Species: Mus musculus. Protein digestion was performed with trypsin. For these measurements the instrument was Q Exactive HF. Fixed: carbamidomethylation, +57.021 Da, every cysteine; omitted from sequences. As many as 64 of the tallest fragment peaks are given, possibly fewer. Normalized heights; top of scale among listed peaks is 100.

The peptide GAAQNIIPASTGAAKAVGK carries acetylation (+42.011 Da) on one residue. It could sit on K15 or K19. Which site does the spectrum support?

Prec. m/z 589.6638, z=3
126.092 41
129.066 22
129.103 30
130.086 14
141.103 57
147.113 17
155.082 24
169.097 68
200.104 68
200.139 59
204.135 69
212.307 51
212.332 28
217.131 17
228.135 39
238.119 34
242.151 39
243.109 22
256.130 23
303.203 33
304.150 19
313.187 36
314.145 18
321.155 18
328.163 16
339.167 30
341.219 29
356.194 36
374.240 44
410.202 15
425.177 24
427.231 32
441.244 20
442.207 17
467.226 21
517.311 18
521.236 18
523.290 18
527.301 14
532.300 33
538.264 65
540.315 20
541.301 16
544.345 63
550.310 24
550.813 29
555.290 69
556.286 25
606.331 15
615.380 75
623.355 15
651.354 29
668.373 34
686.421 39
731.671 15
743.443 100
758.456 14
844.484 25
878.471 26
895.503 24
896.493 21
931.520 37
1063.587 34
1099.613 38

For y2 at 204.135, y3 at 303.203 and y4 at 374.240, K15 gives a match and placement on K19 gives none. It sits on K15: GAAQNIIPASTGAAK(ac)AVGK.

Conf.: almost certain, 99%
Interpreted peaks: y8 = 743.443 | y6 = 615.380 | b6 = 555.290 | y2 = 204.135 | internal PA = 169.097 | b3 = 200.104 | b6-17 = 538.264 | y5 = 544.345 | internal NI-28 = 200.139 | internal PA-28 = 141.103 | y4 = 374.240 | imm. K(ac)-17 = 126.092 | internal AK(ac) = 242.151 | internal NI = 228.135 | y7 = 686.421 | y12 = 1099.613 | y10 = 931.520 | internal QNI = 356.194 | internal AAK(ac) = 313.187 | internal PAS-18 = 238.119 | b7 = 668.373 | y3 = 303.203 | internal AQNI = 427.231 | y1-18 = 129.103 | internal NII = 341.219 | y12^2 isotope = 550.813 | b7-17 = 651.354 | y9 = 844.484 | y12^2 = 550.310 | b5-17 = 425.177 | internal PAS = 256.130 | b2 = 129.066 | internal QN = 243.109 | internal AQN = 314.145 | b5 = 442.207 | y1 = 147.113 | y12-18^2 = 541.301 | b4 = 328.163 | y1-17 = 130.086